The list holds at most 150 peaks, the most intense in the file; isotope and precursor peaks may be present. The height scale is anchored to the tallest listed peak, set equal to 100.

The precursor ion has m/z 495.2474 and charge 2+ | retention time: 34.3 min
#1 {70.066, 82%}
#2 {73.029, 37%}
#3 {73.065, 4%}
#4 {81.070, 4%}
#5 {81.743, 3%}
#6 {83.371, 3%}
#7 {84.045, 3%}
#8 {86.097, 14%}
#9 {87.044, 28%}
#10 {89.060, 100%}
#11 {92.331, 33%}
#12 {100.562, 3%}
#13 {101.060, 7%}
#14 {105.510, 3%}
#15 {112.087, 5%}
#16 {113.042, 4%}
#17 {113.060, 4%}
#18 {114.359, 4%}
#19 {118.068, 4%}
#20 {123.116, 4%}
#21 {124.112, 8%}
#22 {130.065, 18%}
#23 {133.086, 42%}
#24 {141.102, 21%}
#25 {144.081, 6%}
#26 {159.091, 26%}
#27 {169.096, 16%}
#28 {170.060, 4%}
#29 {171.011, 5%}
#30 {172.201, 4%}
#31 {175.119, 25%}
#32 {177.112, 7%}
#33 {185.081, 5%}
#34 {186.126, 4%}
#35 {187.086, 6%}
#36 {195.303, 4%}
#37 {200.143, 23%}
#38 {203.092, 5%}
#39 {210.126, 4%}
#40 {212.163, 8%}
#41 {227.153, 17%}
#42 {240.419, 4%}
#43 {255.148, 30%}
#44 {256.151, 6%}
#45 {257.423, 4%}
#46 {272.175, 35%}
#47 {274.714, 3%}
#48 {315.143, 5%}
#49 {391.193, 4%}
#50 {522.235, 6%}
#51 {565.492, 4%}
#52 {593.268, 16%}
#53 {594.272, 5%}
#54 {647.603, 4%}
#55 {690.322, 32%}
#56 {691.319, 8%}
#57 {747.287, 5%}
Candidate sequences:
1) WLPAMSER: 0.99
Modified residues: none; Formula: C44H68N12O12S; Precursor mass error: +0.2 ppm; Share of listed intensity explained: 34%; Bonds covered: 5 of 7; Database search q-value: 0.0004
Ions assigned:
y1 +R: 175.119
y3 +SE: 391.193
y4 +M: 522.235
y5 +A: 593.268
y6 +P: 690.322
a2: 272.175
immonium P: 70.066
immonium E-H2O: 84.045
immonium L/I: 86.097
immonium R-NH3: 112.087
immonium W: 159.091
y5+i: 594.272
y6+i: 691.319

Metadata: Three runs acquired in data-dependent mode are present. Proteins were proteolysed with trypsin. Ion dissociation was performed by HCD.